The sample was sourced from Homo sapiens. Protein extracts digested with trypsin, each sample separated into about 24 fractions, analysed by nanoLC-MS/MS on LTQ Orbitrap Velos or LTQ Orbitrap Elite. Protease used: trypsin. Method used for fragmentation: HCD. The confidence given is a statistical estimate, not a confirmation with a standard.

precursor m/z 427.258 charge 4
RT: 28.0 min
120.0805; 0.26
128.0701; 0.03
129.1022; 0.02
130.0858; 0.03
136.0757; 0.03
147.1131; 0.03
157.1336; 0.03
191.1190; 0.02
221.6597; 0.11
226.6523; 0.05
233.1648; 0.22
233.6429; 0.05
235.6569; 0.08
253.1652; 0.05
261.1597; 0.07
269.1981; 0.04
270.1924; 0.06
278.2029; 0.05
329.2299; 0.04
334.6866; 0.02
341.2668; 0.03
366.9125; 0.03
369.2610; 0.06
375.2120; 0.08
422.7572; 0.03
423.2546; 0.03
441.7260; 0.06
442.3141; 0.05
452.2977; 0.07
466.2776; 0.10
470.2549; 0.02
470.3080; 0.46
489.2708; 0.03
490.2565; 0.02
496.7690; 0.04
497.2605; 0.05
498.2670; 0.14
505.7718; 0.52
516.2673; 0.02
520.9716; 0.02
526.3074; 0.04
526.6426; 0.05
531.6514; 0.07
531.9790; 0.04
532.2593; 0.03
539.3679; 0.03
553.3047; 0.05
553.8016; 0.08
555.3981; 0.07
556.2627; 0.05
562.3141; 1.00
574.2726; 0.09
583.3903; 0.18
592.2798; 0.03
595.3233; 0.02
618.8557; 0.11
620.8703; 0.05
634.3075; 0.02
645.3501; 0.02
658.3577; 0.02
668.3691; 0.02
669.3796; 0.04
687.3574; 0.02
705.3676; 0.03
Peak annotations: 562.31 y9^2, 505.77 y8^2, 470.31 b4, 583.39 b5, 618.86 y10^2, 466.28 y3, 553.80 y9-NH3^2, 235.66 b4^2, 375.21 y9^3, 531.65 y13^3, 452.30 b4-H2O, 555.40 a5, 369.26 b3, 270.19 b2, 497.26 y8-NH3^2, 620.87 b11^2, 442.31 a4, 233.64 y3^2, 253.17 b2-NH3, 553.30 y9-H2O^2, 226.65 b4-H2O^2, 669.38 y11^2, 496.77 y8-H2O^2, 136.08 imm(Y), 422.76 p-H2O^4, 147.11 y1, 341.27 a3, 130.09 y1-NH3, 470.25 y7^2, 129.10 y1-H2O, 595.32 y4
Proposed sequence: IRVTILARSTEYRK - very strong
Mods: none | Share of listed intensity explained: 67% | Backbone bonds with an ion: 10 of 13 | Protein's organism: Homo sapiens